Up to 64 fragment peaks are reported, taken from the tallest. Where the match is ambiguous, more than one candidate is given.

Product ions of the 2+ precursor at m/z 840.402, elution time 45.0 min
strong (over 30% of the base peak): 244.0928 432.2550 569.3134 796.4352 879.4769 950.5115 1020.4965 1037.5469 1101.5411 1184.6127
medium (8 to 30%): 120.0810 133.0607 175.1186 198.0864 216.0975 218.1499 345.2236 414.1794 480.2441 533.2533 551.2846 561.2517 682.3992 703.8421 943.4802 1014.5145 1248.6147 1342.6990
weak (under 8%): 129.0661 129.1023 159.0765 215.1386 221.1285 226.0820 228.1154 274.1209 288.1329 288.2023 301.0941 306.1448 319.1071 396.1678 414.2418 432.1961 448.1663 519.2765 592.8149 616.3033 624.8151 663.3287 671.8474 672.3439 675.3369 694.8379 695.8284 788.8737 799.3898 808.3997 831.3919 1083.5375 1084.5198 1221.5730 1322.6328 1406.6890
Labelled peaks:
- 120.0810: imm F
- 159.0765: int. GT
- 175.1186: y1+
- 274.1209: b2+
- 288.1329: int. GTF-H2O
- 288.2023: y2+
- 306.1448: int. GTF
- 345.2236: y3+
- 414.1794: b4-H2O+
- 414.2418: y4-H2O+
- 432.1961: b4+
- 432.2550: y4+
- 519.2765: y10-CH4SO++
- 551.2846: y10++
- 561.2517: b5-H2O+
- 569.3134: y5+
- 592.8149: y11-CH4SO++
- 616.3033: y11-NH3++
- 624.8151: y11++
- 671.8474: y13-CH4SO++
- 672.3439: y13-CH4SO++ isotope
- 675.3369: y12++
- 682.3992: y6+
- 694.8379: y13-H2O++
- 703.8421: y13++
- 796.4352: y7+
- 808.3997: parent-CH4SO++
- 831.3919: parent-H2O++
- 879.4769: y8-CH4SO+
- 943.4802: y8+
- 950.5115: y9-CH4SO+
- 1014.5145: y9+
- 1037.5469: y10-CH4SO+
- 1083.5375: y10-H2O+
- 1084.5198: y10-NH3+
- 1101.5411: y10+
- 1184.6127: y11-CH4SO+
- 1248.6147: y11+
- 1406.6890: y13+
Proposed peptide: C(+57.02)IGTFSAM(+15.99)NLHSGLR - almost certain, 99%
Elemental formula: C70H114N22O22S2; Bonds covered: 13 of 14; Neutral mass: 1678.789 Da; Order not shown by the fragments: C1-I2

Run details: Source species: Homo sapiens. For these spectra the fragmentation method was HCD.